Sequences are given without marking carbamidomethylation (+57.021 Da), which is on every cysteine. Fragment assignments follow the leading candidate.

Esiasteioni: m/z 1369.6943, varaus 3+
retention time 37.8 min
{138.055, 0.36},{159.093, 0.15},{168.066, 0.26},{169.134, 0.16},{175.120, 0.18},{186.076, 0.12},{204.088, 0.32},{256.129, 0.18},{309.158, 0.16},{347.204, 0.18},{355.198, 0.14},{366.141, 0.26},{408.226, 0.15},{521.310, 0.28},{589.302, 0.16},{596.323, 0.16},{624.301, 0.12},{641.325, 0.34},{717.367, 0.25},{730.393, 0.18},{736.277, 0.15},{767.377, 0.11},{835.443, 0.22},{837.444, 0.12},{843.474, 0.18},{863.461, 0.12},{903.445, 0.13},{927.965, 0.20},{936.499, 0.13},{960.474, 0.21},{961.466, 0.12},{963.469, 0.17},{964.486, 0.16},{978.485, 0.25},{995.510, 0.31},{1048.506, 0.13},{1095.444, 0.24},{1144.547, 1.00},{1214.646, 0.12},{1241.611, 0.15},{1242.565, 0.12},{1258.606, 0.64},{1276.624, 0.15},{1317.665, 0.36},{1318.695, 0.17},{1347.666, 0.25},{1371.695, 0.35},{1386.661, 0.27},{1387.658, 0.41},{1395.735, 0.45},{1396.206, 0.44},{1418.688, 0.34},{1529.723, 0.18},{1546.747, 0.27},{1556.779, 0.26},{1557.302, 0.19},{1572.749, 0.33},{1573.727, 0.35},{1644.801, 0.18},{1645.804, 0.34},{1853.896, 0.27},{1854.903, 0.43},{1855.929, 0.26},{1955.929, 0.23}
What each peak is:
* 175.120 = y1+
* 347.204 = y3+
* 589.302 = y5+
* 717.367 = y6+
* 903.445 = y7+
* 960.474 = y8+
* 1144.547 = y10+
* 1258.606 = y11+
* 1387.658 = y12+
* 1573.727 = y13+
* 1854.903 = y16+
* 927.965 = y16++
* 1955.929 = y17+
* 978.485 = y17++
* 1241.611 = y21++
* 1556.779 = y28++
* 256.129 = b3+
* 355.198 = b4+
* 995.510 = b10+
* 1317.665 = b14+
* 1386.661 = y24-H2O++
* 863.461 = b9-H2O+
* 309.158 = internal NPP
* 408.226 = internal PPNV
* 521.310 = internal PPNVL
* 641.325 = internal PVTTQN
* 159.093 = Imm-W
First choice: SAPVPVTTQNPPGAPPNVLWQTPLAWQ(+0.98)NPSGWQNQTAR
Match confidence: toss-up
Close rivals: SAPVPVTTQNPPGAPPNVLWQTPLAWQN(+0.98)PSGWQNQTAR - long shot; SAPVPVTTQNPPGAPPNVLWQTPLAWQNPSGWQNQTAR with an M+1 precursor - long shot
Protein: Melanoma-associated antigen D1 (MAGED1, Q9Y5V3); Species: Homo sapiens

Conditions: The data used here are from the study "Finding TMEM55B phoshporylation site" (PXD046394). The sample originates from Homo sapiens. Digested with trypsin. Data were collected with HCD fragmentation on Orbitrap Fusion Lumos.